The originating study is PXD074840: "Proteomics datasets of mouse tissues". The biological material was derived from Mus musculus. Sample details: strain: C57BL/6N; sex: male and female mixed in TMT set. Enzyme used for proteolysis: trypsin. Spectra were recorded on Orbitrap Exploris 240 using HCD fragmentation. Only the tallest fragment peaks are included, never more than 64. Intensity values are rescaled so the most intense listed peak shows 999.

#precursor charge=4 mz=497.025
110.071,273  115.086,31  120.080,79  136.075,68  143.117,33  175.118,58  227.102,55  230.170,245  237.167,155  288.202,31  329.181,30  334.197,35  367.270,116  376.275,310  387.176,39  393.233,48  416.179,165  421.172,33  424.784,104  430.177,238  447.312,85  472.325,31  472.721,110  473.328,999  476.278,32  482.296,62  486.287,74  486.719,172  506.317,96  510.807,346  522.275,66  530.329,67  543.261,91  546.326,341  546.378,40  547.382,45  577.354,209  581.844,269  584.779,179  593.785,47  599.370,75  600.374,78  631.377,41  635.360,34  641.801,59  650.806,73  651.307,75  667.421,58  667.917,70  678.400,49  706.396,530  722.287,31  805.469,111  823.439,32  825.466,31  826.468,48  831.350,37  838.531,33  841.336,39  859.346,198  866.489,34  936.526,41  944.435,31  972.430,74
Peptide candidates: {"YGGHGYSHILTNIVPK(tmt)": "99%"}
Elemental formula: C89[13C]4H142N23[15N]O24
Intensity explained: 47%
Cleavages seen: 8 of 15
From protein: N-acetyltaurine hydrolase (Pter, Q60866)
Species: Mus musculus
Neutral mass: 1984.071 Da
Stretches of unproven order: Y1-S7, I13-V14
Ions assigned:
376.28 y1
473.33 y2
237.17 y2(2+)
722.29 b7
859.35 b8
430.18 b8(2+)
972.43 b9
486.72 b9(2+)
543.26 b10(2+)
593.79 b11(2+)
650.81 b12(2+)
841.34 b8-H2O
421.17 b8-H2O(2+)
584.78 b11-H2O(2+)
641.80 b12-H2O(2+)
831.35 a8
944.44 a9
329.18 int. LTN
110.07 Imm-H
136.08 Imm-Y
230.17 tag ion
651.31 b12(2+) 13C